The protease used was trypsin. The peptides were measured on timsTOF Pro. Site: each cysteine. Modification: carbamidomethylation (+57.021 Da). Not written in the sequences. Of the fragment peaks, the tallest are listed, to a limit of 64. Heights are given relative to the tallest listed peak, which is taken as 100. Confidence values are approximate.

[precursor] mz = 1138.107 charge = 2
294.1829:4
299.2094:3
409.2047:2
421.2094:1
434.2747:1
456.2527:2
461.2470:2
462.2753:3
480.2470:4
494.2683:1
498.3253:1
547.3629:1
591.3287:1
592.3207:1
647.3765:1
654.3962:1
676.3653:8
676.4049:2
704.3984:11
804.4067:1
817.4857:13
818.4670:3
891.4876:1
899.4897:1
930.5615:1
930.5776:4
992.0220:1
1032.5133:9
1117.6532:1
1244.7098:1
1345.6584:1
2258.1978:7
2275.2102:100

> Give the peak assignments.
mz,ion
294.1829,y2 +FK
409.2047,y3 +D
480.2470,y4 +A
676.3653,y6 +PV
1032.5133,y9 +PMQ
1345.6584,y12 +NAQ
299.2094,b3 +LGK
462.2753,b4 +Y
704.3984,b6 +EL
817.4857,b7 +L
930.5615,b8 +I
434.2747,a4
676.4049,a6
2275.2102,prec
421.2094,internal KYE

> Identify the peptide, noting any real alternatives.
LGKYELLINAQPMQPVADFK
Probability correct: 99%

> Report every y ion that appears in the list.
y2, y3, y4, y6, y9 and y12.